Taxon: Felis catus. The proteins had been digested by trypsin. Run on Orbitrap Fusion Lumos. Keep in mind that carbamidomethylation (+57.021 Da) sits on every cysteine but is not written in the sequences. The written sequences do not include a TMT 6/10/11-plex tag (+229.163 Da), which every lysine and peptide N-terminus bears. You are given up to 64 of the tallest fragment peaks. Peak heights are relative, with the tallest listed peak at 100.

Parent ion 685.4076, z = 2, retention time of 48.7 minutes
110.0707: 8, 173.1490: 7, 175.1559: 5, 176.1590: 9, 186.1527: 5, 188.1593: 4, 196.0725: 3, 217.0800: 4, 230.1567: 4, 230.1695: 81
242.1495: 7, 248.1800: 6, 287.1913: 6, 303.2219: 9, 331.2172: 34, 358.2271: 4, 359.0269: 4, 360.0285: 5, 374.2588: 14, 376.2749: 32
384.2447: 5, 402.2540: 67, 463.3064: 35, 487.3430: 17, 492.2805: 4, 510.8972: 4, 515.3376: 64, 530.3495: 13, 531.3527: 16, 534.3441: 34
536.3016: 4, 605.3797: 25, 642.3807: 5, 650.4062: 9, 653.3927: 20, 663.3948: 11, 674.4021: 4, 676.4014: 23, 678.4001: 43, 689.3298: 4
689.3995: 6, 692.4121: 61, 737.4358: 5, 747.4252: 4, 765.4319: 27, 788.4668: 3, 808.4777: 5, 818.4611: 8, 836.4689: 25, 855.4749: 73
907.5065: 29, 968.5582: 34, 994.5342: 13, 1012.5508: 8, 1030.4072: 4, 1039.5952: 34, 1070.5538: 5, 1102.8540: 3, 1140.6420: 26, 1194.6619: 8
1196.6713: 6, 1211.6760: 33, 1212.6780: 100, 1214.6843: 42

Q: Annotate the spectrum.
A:
376.2749: y1 +K
463.3064: y2 +S
534.3441: y3 +A
605.3797: y4 +A
692.4121: y5 +S
855.4749: y6 +Y
968.5582: y7 +L
1039.5952: y8 +A
331.2172: b1 +T
402.2540: b2 +A
515.3376: b3 +L
678.4001: b4 +Y
765.4319: b5 +S
836.4689: b6 +A
907.5065: b7 +A
994.5342: b8 +S
674.4021: y5-H2O
384.2447: b2-H2O
747.4252: b5-H2O
818.4611: b6-H2O
303.2219: a1
374.2588: a2
487.3430: a3
650.4062: a4
737.4358: a5
808.4777: a6
676.4014: p-H2O++
230.1695: tag ion

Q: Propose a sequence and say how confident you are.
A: TALYSAASK (very strong, 99%)

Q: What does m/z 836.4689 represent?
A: At m/z 836.4689: b6, corresponding to the first 6 residues (TALYSA), charge 1+.

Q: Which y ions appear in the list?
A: y1, y2, y3, y4, y5, y6, y7 and y8.

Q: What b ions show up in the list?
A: b1, b2, b3, b4, b5, b6, b7 and b8.